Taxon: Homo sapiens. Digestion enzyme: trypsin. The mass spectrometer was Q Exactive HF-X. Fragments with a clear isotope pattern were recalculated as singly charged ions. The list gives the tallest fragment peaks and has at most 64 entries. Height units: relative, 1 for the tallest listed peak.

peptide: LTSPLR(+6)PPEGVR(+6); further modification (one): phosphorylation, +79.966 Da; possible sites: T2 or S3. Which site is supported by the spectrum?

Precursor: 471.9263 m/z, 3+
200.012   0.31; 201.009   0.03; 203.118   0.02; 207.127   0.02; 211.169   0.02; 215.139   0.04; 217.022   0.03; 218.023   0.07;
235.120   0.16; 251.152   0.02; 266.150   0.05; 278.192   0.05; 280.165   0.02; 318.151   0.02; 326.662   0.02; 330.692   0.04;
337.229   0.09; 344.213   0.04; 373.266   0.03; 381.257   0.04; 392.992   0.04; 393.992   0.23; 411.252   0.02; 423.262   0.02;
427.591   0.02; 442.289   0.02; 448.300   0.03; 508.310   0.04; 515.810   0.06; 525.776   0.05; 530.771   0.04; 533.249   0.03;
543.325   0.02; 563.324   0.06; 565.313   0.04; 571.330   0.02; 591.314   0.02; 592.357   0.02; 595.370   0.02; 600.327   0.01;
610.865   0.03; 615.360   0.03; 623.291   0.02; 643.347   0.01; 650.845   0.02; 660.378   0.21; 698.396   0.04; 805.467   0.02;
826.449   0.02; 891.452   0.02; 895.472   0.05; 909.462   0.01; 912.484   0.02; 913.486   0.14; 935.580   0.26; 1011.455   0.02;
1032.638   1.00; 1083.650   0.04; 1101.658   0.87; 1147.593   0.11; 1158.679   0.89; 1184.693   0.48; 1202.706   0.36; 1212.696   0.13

The ions b2 at 215.139 and y10++ at 600.327 fit S3 and not T2. The modification is placed on S3, which gives LTS(ph)PLR(+6)PPEGVR(+6).

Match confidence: 0.99
What each peak is: [(215.14, "b2"), (330.69, "y6++"), (337.23, "y3"), (373.27, "internal PLR(+6)"), (508.31, "y9-NH3++"), (563.32, "y5"), (591.31, "y10-H2O++"), (600.33, "y10++"), (643.35, "y6-NH3"), (650.85, "y11++"), (660.38, "y6"), (805.47, "y7-NH3"), (935.58, "y8"), (1032.64, "y9"), (1101.66, "y10-H3PO4"), (1202.71, "y11-H3PO4")]